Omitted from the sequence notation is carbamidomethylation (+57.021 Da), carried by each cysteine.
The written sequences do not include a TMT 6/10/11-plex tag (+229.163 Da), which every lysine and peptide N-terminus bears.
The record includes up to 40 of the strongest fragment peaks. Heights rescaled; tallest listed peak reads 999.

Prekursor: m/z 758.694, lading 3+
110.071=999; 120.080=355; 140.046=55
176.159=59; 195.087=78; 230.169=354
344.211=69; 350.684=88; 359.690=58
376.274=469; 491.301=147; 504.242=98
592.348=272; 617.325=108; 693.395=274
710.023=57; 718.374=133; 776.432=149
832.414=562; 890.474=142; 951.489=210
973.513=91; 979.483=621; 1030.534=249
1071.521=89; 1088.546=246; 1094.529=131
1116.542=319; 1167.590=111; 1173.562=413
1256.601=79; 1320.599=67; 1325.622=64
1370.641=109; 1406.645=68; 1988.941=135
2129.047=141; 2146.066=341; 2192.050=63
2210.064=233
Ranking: {"NCLTNFHGM[+15.9949]NM[+15.9949]TTDK": 0.99}
Modifications: oxidation on M9 and oxidation on M11; Formula: C88[13C]8H154N24[15N]2O31S3; Calculated mass: 2273.0645 Da; Intensity explained: 77%; Backbone bonds with an ion: 13 of 14; Protein match: Small ribosomal subunit protein eS1 (v1g242621, A7S3J7); Organism: Nematostella vectensis; Precursor neutral mass: 2273.060 Da
Peak annotations:
Imm-H 110.071
Imm-F 120.080
internal-HG 195.087
intact tag 230.169
b1 344.211
y1 376.274
y2 491.301
b2 504.242
y3 592.348
b3 617.325
y4 693.395
b4 718.374
y5-64 776.432
b5 832.414
y6-64 890.474
a6 951.489
b6 979.483
a7 1088.546
y8-64 1094.529
b7 1116.542
b8 1173.562
b9-64 1256.601
b9 1320.599
b10-64 1370.641

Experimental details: Sample origin: Nematostella vectensis. Mesoglea decellularized with N-lauryl-sarcosinate and water washes; proteins solubilized in 1 M DTT at 90 °C, TCA precipitated, SP3 trypsin digestion, TMT10plex labelling pooled as TMT9plex, offline high pH RP fractionation, LC-MS/MS on Q Exactive. Experimental condition: material: decellularized mesoglea (extracellular matrix). Proteolytic enzyme: trypsin. The data come from Q Exactive.